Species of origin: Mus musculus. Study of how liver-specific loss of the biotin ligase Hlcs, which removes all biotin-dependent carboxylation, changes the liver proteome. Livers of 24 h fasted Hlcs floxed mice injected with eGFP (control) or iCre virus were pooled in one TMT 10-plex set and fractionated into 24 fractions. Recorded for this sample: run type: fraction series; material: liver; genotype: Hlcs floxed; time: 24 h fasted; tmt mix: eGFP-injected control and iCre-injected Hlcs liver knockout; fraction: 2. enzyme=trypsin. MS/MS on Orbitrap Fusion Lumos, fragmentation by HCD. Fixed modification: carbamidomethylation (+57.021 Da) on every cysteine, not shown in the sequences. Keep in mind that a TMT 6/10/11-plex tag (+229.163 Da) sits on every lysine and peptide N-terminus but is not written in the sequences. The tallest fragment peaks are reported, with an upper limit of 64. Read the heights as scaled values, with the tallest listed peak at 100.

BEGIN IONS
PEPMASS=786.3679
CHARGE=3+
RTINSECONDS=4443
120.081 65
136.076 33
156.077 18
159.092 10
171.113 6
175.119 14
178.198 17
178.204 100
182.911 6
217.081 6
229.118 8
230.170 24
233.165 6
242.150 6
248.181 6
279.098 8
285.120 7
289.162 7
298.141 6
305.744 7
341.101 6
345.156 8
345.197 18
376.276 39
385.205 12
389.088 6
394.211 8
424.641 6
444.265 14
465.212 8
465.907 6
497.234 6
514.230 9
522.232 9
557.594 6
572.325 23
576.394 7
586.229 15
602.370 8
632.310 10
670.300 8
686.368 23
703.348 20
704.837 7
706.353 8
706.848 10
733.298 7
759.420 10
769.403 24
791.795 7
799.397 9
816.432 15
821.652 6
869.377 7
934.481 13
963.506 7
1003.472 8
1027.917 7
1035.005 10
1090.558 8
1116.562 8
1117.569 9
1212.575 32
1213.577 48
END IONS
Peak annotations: 156.077: y1, 285.120: y2, 586.229: y5, 733.298: y6, 345.197: b1, 444.265: b2, 572.325: b3, 686.368: b4, 934.481: b6, 1212.575: b8, 465.212: y4-64, 522.232: y5-64, 869.377: y8-64, 769.403: b5-18, 120.081: imm(F), 136.076: imm(Y), 230.170: intact tag, 1213.577: b8 13C
Proposed peptide: DVQNTFYDIVAEFGPM(ox)EH
Estimated confidence: 98%
PTMs: oxidation on M16
Elemental formula: C103[13C]4H154N23[15N]O34S
Calculated mass: 2356.0885 Da
Precursor mass error: -2.8 ppm
Intensity explained: 43%
Backbone bonds with an ion: 10 of 17
Species: Mus musculus
Specificity: one end was not made by the enzyme
Residues the ladder does not order: T5-F6, Y7-D8, I9-E12, G14-M16